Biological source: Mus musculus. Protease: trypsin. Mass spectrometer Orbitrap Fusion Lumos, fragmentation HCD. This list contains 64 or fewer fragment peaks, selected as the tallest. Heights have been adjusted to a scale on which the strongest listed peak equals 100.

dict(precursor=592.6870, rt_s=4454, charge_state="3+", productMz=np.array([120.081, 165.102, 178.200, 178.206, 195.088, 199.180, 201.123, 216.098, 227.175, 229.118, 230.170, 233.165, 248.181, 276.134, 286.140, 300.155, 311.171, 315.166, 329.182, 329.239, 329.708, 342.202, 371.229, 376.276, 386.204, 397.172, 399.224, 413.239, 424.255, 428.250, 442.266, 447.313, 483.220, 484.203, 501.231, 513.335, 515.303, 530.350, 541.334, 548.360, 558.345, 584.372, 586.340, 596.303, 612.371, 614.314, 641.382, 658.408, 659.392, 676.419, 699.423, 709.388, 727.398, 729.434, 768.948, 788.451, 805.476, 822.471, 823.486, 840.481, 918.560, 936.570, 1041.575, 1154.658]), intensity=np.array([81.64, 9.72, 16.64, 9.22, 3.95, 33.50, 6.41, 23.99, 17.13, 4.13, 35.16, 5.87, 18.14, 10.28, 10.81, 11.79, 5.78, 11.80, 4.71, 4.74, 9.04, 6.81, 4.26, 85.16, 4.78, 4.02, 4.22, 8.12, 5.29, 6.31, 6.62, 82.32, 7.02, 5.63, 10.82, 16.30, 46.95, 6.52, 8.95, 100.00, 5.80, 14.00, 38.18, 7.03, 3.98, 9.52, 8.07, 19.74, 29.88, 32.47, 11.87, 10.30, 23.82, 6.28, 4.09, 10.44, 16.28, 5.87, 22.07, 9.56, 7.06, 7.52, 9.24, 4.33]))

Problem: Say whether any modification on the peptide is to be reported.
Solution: Yep: a TMT 6/10/11-plex tag on K14.

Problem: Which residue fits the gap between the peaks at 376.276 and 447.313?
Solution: gap=71.037; residue=alanine (A); residue mass=71.037

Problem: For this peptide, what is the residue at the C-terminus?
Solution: K, lysine.

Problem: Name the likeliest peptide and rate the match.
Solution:
#1 LLSQVADILFQTAK(+229.16) (confidence 99%)

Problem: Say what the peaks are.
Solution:
  376.276 y1
  447.313 y2
  548.360 y3
  676.419 y4
  823.486 y5
  936.570 y6
  227.175 b2
  442.266 b4
  541.334 b5
  612.371 b6
  727.398 b7
  840.481 b8
  530.350 y3-H2O
  658.408 y4-H2O
  659.392 y4-NH3
  329.708 y4-H2O++
  805.476 y5-H2O
  918.560 y6-H2O
  424.255 b4-H2O
  709.388 b7-H2O
  822.471 b8-H2O
  199.180 a2
  513.335 a5
  584.372 a6
  201.123 LS internal
  216.098 SQ internal
  229.118 DI internal
  276.134 FQ internal
  286.140 VAD internal
  300.155 ADI internal
  311.171 LSQ-H2O internal
  315.166 SQV internal
  329.182 LSQ internal
  342.202 DIL internal
  386.204 SQVA internal
  399.224 VADI internal
  413.239 ADIL internal
  428.250 LSQV internal
  120.081 immonium F
  230.170 whole tag

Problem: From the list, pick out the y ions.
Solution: y1, y2, y3, y4, y5 and y6.

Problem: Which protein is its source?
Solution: Uridine 5'-monophosphate synthase (Umps, P13439), residues 49 to 62.

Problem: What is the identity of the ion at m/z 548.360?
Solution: It is y3 at m/z 548.360: the last 3 residues (TAK), charge 1+.